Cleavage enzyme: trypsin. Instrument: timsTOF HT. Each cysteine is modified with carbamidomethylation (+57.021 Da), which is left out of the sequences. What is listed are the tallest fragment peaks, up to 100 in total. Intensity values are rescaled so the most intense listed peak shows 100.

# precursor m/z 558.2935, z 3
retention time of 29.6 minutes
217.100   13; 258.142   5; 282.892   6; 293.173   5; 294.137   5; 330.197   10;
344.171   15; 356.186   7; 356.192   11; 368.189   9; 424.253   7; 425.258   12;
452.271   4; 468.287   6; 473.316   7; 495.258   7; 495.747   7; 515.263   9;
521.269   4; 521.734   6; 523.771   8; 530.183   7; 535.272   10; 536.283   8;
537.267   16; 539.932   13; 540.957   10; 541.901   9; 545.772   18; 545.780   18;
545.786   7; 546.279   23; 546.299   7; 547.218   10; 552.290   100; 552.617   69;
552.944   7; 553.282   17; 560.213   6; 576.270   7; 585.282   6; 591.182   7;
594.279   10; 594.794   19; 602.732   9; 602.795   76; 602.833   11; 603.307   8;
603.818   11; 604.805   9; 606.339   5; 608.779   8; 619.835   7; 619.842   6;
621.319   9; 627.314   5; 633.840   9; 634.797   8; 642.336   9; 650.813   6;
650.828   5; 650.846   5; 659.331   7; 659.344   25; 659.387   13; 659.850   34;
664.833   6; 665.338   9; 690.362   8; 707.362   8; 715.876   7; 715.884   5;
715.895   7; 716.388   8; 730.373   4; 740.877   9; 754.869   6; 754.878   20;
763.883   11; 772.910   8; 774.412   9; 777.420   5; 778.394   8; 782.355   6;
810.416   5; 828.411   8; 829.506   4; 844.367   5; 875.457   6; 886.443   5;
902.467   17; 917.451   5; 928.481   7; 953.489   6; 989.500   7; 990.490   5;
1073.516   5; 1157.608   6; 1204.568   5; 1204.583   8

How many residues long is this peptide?
Number of residues: 14.

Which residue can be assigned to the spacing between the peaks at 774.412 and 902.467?
The gap is 128.055, which matches glutamine (Q), residue mass 128.059.

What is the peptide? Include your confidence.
{"QNLLNTSQDRLNEK": "near certain"}

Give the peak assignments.
659.387 (y5) | 330.197 (y5(2+)) | 774.412 (y6) | 902.467 (y7) | 989.500 (y8) | 495.258 (y8(2+)) | 545.780 (y9(2+)) | 1204.583 (y10) | 602.795 (y10(2+)) | 659.344 (y11(2+)) | 715.884 (y12(2+)) | 772.910 (y13(2+)) | 356.192 (b3) | 642.336 (b11(2+)) | 763.883 (b13(2+)) | 258.142 (y2-H2O) | 1073.516 (y9-NH3) | 537.267 (y9-NH3(2+)) | 594.279 (y10-NH3(2+)) | 650.828 (y11-NH3(2+)) | 707.362 (y12-NH3(2+)) | 690.362 (b12-H2O(2+)) | 754.878 (b13-H2O(2+)) | 552.290 (precursor-H2O(3+)) | 552.617 (precursor-NH3(3+)) | 546.279 (y9(2+) M+1) | 659.850 (y11(2+) M+1) | 716.388 (y12(2+) M+1)

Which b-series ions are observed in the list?
b3, b11 and b13.

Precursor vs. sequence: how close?
The calculated m/z comes out at 558.2919, for an error of +2.8 ppm.

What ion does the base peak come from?
Peak at m/z 552.290, assigned precursor-H2O(3+): the whole peptide after loss of water.

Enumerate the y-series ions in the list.
y5, y6, y7, y8, y9, y10, y11, y12 and y13.